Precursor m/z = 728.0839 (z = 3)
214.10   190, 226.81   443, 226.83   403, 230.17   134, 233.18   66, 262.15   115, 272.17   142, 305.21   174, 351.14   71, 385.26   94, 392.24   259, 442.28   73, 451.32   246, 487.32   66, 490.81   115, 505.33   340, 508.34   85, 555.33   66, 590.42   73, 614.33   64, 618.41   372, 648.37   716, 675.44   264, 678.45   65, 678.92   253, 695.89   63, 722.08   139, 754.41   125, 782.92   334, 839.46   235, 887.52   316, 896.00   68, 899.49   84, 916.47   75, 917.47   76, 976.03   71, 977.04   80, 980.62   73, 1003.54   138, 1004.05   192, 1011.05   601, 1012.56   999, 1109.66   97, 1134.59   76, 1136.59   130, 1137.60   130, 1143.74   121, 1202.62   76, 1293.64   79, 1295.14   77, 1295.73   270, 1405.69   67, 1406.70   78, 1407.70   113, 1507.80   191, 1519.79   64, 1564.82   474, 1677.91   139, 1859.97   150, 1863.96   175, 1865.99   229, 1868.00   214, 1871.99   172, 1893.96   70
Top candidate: [+304.2071]-SLIGPDGEQ[+0.9840]YK[+304.2071]LPR
P(correct): 99%
Molecular formula: C86[13C]14H162N20[15N]4O29
Monoisotopic mass: 2181.2291 Da
Precursor mass error: +0.4 ppm
Ion assignments: 272.17 = y2; 385.26 = y3; 980.62 = y5; 490.81 = y5^2+; 1109.66 = y6; 555.33 = y6^2+; 1295.73 = y8; 648.37 = y8^2+; 1507.80 = y10; 754.41 = y10^2+; 1564.82 = y11; 782.92 = y11^2+; 1677.91 = y12; 839.46 = y12^2+; 896.00 = y13^2+; 392.24 = b1; 505.33 = b2; 618.41 = b3; 675.44 = b4; 887.52 = b6; 1202.62 = b9; 899.49 = b11^2+; 487.32 = b2-H2O; 590.42 = a3; 722.08 = p-H2O^3+; 305.21 = cleaved tag

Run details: The proteins were cleaved with trypsin. Instrument for these spectra: Orbitrap Fusion Lumos.